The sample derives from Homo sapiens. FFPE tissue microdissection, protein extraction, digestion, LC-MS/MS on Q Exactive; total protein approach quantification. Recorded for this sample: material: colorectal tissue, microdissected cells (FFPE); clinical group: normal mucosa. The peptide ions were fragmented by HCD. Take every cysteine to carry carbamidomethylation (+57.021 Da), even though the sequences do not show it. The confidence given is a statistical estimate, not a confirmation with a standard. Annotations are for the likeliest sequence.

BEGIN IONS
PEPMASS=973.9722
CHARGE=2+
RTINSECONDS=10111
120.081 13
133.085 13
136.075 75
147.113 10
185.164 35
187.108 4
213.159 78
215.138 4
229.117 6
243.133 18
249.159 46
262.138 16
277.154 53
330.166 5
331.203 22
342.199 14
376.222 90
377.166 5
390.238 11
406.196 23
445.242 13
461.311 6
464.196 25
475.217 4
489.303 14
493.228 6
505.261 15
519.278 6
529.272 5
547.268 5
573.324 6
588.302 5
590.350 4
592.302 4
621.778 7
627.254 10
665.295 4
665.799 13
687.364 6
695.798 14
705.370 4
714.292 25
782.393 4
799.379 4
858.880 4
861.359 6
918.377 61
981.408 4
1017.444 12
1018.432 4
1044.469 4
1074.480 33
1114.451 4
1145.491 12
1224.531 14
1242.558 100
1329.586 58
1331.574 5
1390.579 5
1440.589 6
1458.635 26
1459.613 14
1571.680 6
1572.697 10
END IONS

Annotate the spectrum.
y1 +K	147.113
y2 +D	262.138
y3 +D	377.166
y4 +S	464.196
y5 +Y	627.254
y6 +S	714.292
y7 +F	861.359
y8 +G	918.377
y9 +V	1017.444
y10 +G	1074.480
y11 +A	1145.491
y12 +P	1242.558
y12^2+	621.778
y13 +S	1329.586
y13^2+	665.295
y14 +E	1458.635
b2 +VL	213.159
b3 +Y	376.222
b4 +L	489.303
b6 +ES	705.370
y12-H2O	1224.531
y16-H2O^2+	858.880
b6-H2O	687.364
a2	185.164
a4	461.311
internal-LE-CO	215.138
internal-LE	243.133
internal-LY-CO	249.159
internal-LY	277.154
internal-LES	330.166
internal-LYL	390.238
internal-YLE	406.196
internal-YLES	493.228
internal-LYLE	519.278
internal-PAGVGF	529.272
imm. F	120.081
imm. Y	136.075

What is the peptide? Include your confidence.
VLYLESPAGVGFSYSDDK
Certainty: 99%

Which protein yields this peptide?
Lysosomal protective protein (CTSA, P10619), residues 123 to 140.

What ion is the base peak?
It is y12 at m/z 1242.558: the last 12 residues (PAGVGFSYSDDK), charge 1+.

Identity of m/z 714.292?
The ion y6 accounts for m/z 714.292: the last 6 residues (SYSDDK), charge 1+.